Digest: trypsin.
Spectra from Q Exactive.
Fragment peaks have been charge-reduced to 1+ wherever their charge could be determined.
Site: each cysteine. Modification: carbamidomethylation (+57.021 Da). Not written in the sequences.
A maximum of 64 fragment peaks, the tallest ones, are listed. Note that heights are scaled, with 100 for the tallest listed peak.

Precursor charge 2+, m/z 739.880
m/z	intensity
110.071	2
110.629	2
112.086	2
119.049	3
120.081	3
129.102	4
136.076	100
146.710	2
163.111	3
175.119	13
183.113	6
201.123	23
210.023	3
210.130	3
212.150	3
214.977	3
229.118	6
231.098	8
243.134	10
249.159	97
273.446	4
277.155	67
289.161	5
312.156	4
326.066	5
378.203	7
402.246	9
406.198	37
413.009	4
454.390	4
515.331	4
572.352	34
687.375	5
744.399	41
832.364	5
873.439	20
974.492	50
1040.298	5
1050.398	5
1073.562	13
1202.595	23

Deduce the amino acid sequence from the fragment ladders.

At charge 2+, a precursor m/z of 739.880 gives a neutral mass of 1477.745 Da.

The y series is read from the C-terminus and starts from water plus a proton (19.018):
y1 175.119: +156.101 = R
y2 289.161: +114.042 = N
y3 402.246: +113.085 = L/I
y4 515.331: +113.085 = L/I
y5 572.352: +57.021 = G
y6 687.375: +115.023 = perhaps D
y7 744.399: +57.024 = G
y8 873.439: +129.040 = E
y9 974.492: +101.053 = T
y10 1073.562: +99.070 = V
y11 1202.595: +129.033 = E
Last y -> MH+ (whole peptide): 276.16 = perhaps L/I + Y (order unknown)

b ions read from the N-terminal end; the starting point is a proton (1.007):
b2 277.155: +276.148 = perhaps L/I + Y (order unknown)
b3 406.198: +129.043 = E

Reading, N- to C-terminus: [276.148]EVTEG[115.023]GLLNR (unresolved stretches are given as masses). Leu and Ile weigh the same, so both are written L.

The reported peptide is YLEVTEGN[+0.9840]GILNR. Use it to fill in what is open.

YL accounts for the 276.148 gap (calc. 276.147).
N[+0.9840] accounts for the 115.023 gap (calc. 115.027).
The peptide's calculated mass is 1477.741 Da.

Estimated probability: 0.99
Peak labels: 112.086 [imm. R-NH3], 136.076 [imm. Y], 175.119 [y(1)], 183.113 [int. VT-H2O], 201.123 [int. VT], 229.118 [int. EV], 231.098 [int. TE], 243.134 [int. LE], 249.159 [a(2)], 277.155 [b(2)], 289.161 [y(2)], 378.203 [a(3)], 402.246 [y(3)], 406.198 [b(3)], 515.331 [y(4)], 572.352 [y(5)], 687.375 [y(6)], 744.399 [y(7)], 873.439 [y(8)], 974.492 [y(9)], 1073.562 [y(10)], 1202.595 [y(11)]